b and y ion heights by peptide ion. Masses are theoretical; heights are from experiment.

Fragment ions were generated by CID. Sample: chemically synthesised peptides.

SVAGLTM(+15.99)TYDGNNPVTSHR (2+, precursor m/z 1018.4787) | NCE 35
312.178 5 y2
399.210 15 y3
428.250 2 b5
491.247 2 y9^2
500.258 22 y4
548.760 4 y10^2
599.326 4 y5
630.292 4 y11^2
676.333 5 b7
680.816 5 y12^2
696.379 50 y6
754.333 4 y13^2
777.381 6 b8
804.857 13 y14^2
810.422 14 y7
861.399 11 y15^2
889.910 19 y16^2
924.465 45 y8
925.429 75 y17^2
931.423 5 b18^2
940.444 7 b9
974.963 10 y18^2
981.486 100 y9
1055.471 27 b10
1096.513 28 y10
1112.493 11 b11
1226.536 2 b12
1259.576 21 y11
1340.579 10 b13
1360.624 24 y12
1437.631 2 b14
1507.659 11 y13
1536.700 5 b15
1608.707 14 y14
1637.748 5 b16
1861.839 9 b18

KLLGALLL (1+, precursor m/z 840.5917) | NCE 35
242.186 2 b2
355.270 14 b3
412.292 1 b4
483.329 11 b5
596.413 50 b6
599.413 4 y6
709.497 100 b7
712.497 3 y7

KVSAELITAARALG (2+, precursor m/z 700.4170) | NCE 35
228.171 3 b2
315.203 2 b3
386.240 3 b4
386.737 1 y8^2
416.262 10 y4
487.299 24 y5
515.282 9 b5
558.336 24 y6
570.840 29 b11^2
586.835 1 y12^2
606.359 29 b12^2
628.366 21 b6
636.370 1 y13^2
659.383 71 y7
662.901 100 b13^2
741.451 29 b7
772.468 52 y8
842.498 10 b8
885.552 42 y9
913.535 12 b9
984.572 10 b10
1014.594 21 y10
1085.631 10 y11
1140.674 3 b11
1172.663 59 y12
1211.711 2 b12
1271.732 21 y13

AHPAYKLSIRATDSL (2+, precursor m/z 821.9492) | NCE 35
377.193 2 b4
540.257 3 b5
633.856 3 y11^2
655.372 2 b12^2
662.347 5 y6
668.352 2 b6
669.375 2 y12^2
712.886 19 b13^2
717.901 100 y13^2
756.402 8 b14^2
775.431 4 y7
781.436 4 b7
786.431 4 y14^2
862.463 9 y8
868.468 1 b8
975.547 10 y9
981.552 1 b9
1103.642 6 y10
1266.705 3 y11
1337.742 1 y12
1434.795 20 y13

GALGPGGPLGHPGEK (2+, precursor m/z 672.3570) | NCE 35
299.171 4 b4
333.177 3 y3
417.727 1 y8^2
430.230 76 y4
446.238 3 y9^2
453.246 5 b6
474.749 2 y10^2
510.267 8 b7
523.275 84 y11^2
534.783 5 b13^2
551.786 100 y12^2
567.289 8 y5
599.304 7 b14^2
607.320 2 b8
608.328 63 y13^2
624.310 22 y6
643.846 4 y14^2
720.404 6 b9
737.394 2 y7
777.425 5 b10
834.447 34 y8
891.468 18 y9
914.484 63 b11
948.490 7 y10
1011.537 1 b12
1045.542 35 y11
1068.558 1 b13
1102.564 13 y12
1197.601 6 b14
1215.648 2 y13

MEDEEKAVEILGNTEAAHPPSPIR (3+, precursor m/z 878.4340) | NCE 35
261.090 2 b2
285.174 1 y5^2
333.700 7 y6^2
376.117 3 b3
381.652 2 b6^2
385.256 2 y3
402.230 4 y7^2
437.748 3 y8^2
466.705 2 b8^2
472.288 4 y4
473.267 7 y9^2
505.160 3 b4
531.226 5 b9^2
537.788 4 y10^2
569.341 8 y5
587.768 7 b10^2
588.312 8 y11^2
634.202 7 b5
644.310 3 b11^2
645.333 6 y12^2
666.393 100 y6
672.821 3 b12^2
673.844 10 y13^2
729.843 5 b13^2
730.386 17 y14^2
762.297 9 b6
780.367 9 b14^2
786.928 16 y15^2
803.452 26 y7
833.335 17 b7
844.888 8 b15^2
851.450 43 y16^2
874.489 1 y8
900.984 10 y17^2
915.925 5 b17^2
932.403 13 b8
936.502 28 y18^2
945.526 11 y9
984.454 46 b18^2
1000.550 21 y19^2
1032.981 13 b19^2
1061.446 20 b9
1065.071 14 y20^2
1074.569 10 y10
1081.507 8 b20^2
1125.023 5 b21^2
1129.592 5 y21^2
1173.550 5 b22^2
1174.530 13 b10
1175.617 9 y11
1187.106 4 y22^2
1230.092 5 b23^2
1251.627 5 y23^2
1287.614 9 b11
1289.660 5 y12
1344.635 4 b12
1346.681 5 y13
1458.678 2 b13
1459.765 4 y14
1830.843 3 b17

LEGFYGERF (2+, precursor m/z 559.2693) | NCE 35
166.086 10 y1
243.134 35 b2
300.155 11 b3
322.187 8 y2
409.695 2 y6^2
438.206 7 y7^2
447.224 15 b4
451.230 7 y3
476.730 55 b8^2
502.727 6 y8^2
508.251 48 y4
610.287 11 b5
667.309 2 b6
671.315 60 y5
796.351 2 b7
818.383 6 y6
875.405 100 y7
952.452 11 b8
1004.447 6 y8

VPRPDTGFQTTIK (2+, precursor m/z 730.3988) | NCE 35
260.197 7 y2
353.230 14 b3
361.245 11 y3
362.193 2 b7^2
369.213 4 y6^2
397.724 2 y7^2
435.727 4 b8^2
448.248 2 y8^2
450.282 11 b4
462.292 23 y4
499.756 37 b9^2
505.761 4 y9^2
550.280 11 b10^2
554.288 4 y10^2
565.309 100 b5
590.351 7 y5
600.804 42 b11^2
632.338 11 y11^2
657.346 18 b12^2
666.357 84 b6
680.865 14 y12^2
723.378 18 b7
737.419 4 y6
794.441 7 y7
870.447 23 b8
895.488 84 y8
998.505 65 b9
1010.515 4 y9
1099.553 14 b10
1107.568 30 y10
1200.601 47 b11
1313.685 37 b12